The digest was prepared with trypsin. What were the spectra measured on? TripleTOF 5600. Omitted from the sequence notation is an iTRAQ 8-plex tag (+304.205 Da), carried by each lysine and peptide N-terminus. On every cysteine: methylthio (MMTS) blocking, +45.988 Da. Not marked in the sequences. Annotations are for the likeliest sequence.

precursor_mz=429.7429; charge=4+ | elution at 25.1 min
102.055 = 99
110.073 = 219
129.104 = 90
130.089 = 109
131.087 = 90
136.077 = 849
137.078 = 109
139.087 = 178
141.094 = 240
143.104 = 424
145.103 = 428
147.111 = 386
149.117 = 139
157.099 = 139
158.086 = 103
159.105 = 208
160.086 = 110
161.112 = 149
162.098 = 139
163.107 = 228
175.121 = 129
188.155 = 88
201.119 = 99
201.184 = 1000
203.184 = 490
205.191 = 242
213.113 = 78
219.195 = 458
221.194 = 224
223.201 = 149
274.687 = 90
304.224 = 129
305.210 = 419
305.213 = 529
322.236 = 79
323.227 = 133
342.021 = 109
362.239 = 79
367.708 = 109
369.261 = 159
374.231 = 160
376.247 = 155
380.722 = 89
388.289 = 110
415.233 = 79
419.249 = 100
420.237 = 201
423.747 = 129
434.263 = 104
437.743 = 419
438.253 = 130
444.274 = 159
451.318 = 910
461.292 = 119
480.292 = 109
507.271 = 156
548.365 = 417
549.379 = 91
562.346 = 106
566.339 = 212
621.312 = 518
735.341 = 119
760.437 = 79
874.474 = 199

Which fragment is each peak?
y1 +K (451.318), y2 +D (566.339), b4 (760.437), b4 2+ (380.722), b5 +N (874.474), b5 2+ (437.743), immonium Y (136.077), cleaved tag (305.213), immonium Y M+1 (137.078)

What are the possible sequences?
RNQGNLYDK
Confidence in the match: strong
Could also be: none found

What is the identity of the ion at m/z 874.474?
The peak at m/z 874.474 comes from b5, that is, the first 5 residues (RNQGN), charge 1+.

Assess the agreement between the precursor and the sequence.
The deviation from the calculated m/z of 429.7467 is -8.8 ppm.